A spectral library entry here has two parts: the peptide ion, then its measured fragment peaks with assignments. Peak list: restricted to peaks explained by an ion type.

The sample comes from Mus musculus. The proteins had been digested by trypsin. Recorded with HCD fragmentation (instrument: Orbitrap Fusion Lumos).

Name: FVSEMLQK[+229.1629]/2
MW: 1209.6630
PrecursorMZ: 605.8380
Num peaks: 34
120.08 75 imm. F
187.11 4 internal-VS
189.09 9 internal-SE-28
199.07 4 internal-SE-18
217.08 37 internal-SE
217.14 7 internal-ML-28
219.15 82 a2
230.17 47 tag ion
242.15 3 internal-LQ
245.13 3 internal-ML
247.14 27 b2
261.09 3 internal-EM
298.14 6 internal-VSE-18
316.15 4 internal-VSE
316.17 12 b3-18
330.11 3 internal-SEM-18
334.18 9 b3
348.12 20 internal-SEM
376.28 79 y1
445.21 5 b4-18
461.21 3 internal-SEML
463.22 3 b4
486.32 7 y2-18
487.31 25 y2-17
504.33 100 y2
600.39 3 y3-17
617.42 81 y3
731.43 3 y4-17
748.46 50 y4
859.49 4 y5-18
877.50 17 y5
946.52 4 y6-18
947.51 3 y6-17
964.53 65 y6
Match probability: 99%

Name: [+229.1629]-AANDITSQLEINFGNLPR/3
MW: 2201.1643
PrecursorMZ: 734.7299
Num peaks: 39
120.08 9 imm. F
171.08 3 internal-TS-18
175.12 5 y1
189.09 3 internal-TS
197.13 3 internal-IT-18
215.14 3 internal-IT
216.10 6 internal-SQ
230.17 11 tag ion
243.13 5 internal-LE
255.15 10 y2-17
272.17 15 y2
301.21 5 b1
319.14 4 internal-NFG
372.24 5 b2
385.26 4 y3
486.29 8 b3
556.32 12 y5
601.31 100 b4
686.40 3 a5
703.39 16 y6
714.40 38 b5
797.44 7 b6-18
800.40 6 y7-17
815.45 21 b6
817.43 33 y7
884.47 8 b7-18
902.48 9 b7
930.51 30 y8
1002.54 4 a8
1012.53 8 b8-18
1030.54 15 b8
1041.55 4 y9-18
1042.54 4 y9-17
1059.56 41 y9
1143.62 3 b9
1172.64 20 y10
1272.66 7 b10
1300.70 4 y11
1387.73 4 y12
Match probability: 99%